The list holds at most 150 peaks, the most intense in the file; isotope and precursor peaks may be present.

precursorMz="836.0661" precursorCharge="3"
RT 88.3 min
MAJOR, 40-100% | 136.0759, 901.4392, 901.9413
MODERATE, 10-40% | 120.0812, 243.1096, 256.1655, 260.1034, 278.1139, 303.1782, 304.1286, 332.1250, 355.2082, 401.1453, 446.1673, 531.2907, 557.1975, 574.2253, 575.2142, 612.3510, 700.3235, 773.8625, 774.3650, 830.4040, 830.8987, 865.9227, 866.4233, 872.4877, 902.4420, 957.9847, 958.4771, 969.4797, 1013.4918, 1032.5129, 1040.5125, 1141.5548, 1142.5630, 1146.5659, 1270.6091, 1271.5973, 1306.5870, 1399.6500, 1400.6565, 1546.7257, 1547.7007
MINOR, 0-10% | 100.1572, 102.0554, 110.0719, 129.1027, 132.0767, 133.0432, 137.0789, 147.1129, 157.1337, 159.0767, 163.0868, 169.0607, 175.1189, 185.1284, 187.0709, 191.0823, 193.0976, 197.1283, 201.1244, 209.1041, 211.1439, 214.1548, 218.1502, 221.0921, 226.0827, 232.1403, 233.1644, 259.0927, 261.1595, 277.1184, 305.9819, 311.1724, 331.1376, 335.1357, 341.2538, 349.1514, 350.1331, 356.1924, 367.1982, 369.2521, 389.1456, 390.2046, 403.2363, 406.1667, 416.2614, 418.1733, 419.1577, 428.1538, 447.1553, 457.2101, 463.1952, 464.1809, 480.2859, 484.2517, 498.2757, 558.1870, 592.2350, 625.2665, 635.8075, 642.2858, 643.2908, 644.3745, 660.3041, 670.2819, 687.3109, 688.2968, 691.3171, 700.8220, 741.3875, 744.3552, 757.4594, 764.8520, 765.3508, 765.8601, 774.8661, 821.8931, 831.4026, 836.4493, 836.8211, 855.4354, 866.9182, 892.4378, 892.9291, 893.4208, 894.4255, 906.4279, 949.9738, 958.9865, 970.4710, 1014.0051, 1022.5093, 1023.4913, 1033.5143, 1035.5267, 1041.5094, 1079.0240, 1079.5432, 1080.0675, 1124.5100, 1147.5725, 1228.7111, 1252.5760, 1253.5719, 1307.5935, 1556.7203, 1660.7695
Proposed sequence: EGYNQIAAIFEETANNEKEHAK
Estimated probability: 99%
Modified residues: none | Chemical formula: C108H164N30O39 | Error: -0.3 ppm | Matched intensity: 69% | From protein: Rubrerythrin (rbr, Q18A24) | Protein positions: 36-57 | Species: Clostridioides difficile | Measured neutral mass: 2505.176 Da | Order taken from the database: E1-G2
Annotated peaks:
| m/z | ion |
|---|---|
| 147.1129 | y1 |
| 218.1502 | y2 |
| 355.2082 | y3 |
| 484.2517 | y4 |
| 612.3510 | y5 |
| 741.3875 | y6 |
| 855.4354 | y7 |
| 969.4797 | y8 |
| 1040.5125 | y9 |
| 1141.5548 | y10 |
| 1270.6091 | y11 |
| 635.8075 | y11++ |
| 1399.6500 | y12 |
| 700.3235 | y12++ |
| 1546.7257 | y13 |
| 773.8625 | y13++ |
| 830.4040 | y14++ |
| 865.9227 | y15++ |
| 901.4392 | y16++ |
| 957.9847 | y17++ |
| 1079.0240 | y19++ |
| 187.0709 | b2 |
| 350.1331 | b3 |
| 464.1809 | b4 |
| 592.2350 | b5 |
| 129.1027 | y1-H2O |
| 201.1244 | y2-NH3 |
| 1022.5093 | y9-H2O |
| 1023.4913 | y9-NH3 |
| 1252.5760 | y11-H2O |
| 1253.5719 | y11-NH3 |
| 691.3171 | y12-H2O++ |
| 764.8520 | y13-H2O++ |
| 765.3508 | y13-NH3++ |
| 821.8931 | y14-NH3++ |
| 892.4378 | y16-H2O++ |
| 892.9291 | y16-NH3++ |
| 1013.4918 | y18-NH3++ |
| 169.0607 | b2-H2O |
| 332.1250 | b3-H2O |
| 446.1673 | b4-H2O |
| 447.1553 | b4-NH3 |
| 574.2253 | b5-H2O |
| 575.2142 | b5-NH3 |
| 687.3109 | b6-H2O |
| 688.2968 | b6-NH3 |
| 102.0554 | a1 |
| 159.0767 | a2 |
| 157.1337 | int IA-CO |
| 185.1284 | int IA |
| 193.0976 | int GY-CO |
| 209.1041 | int HA |
| 221.0921 | int GY |
| 233.1644 | int IF-CO |
| 243.1096 | int NQ |
| 256.1655 | int IAA |
| 259.0927 | int EE |
| 261.1595 | int IF |
| 277.1184 | int FE |
| 278.1139 | int YN |
| 335.1357 | int GYN |
| 356.1924 | int NQI |
| 369.2521 | int IAAI |
| 390.2046 | int IFE |
| 403.2363 | int AAIF |
| 463.1952 | int GYNQ |
| 110.0719 | immonium H |
| 120.0812 | immonium F |
| 136.0759 | immonium Y |
| 137.0789 | immonium Y isotope |
| 700.8220 | y12++ isotope |
| 774.3650 | y13++ isotope |
| 774.8661 | y13++ 2nd isotope |
| 830.8987 | y14++ isotope |
| 831.4026 | y14++ 2nd isotope |
| 866.4233 | y15++ isotope |
| 866.9182 | y15++ 2nd isotope |
| 901.9413 | y16++ isotope |
| 902.4420 | y16++ 2nd isotope |
| 1041.5094 | y9 isotope |
| 1142.5630 | y10 isotope |
| 1400.6565 | y12 isotope |

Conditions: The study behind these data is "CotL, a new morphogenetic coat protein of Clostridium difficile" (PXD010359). The material is from Clostridioides difficile 630. The protein sample was treated with trypsin for digestion. Instrument and fragmentation method: Q Exactive HF, HCD.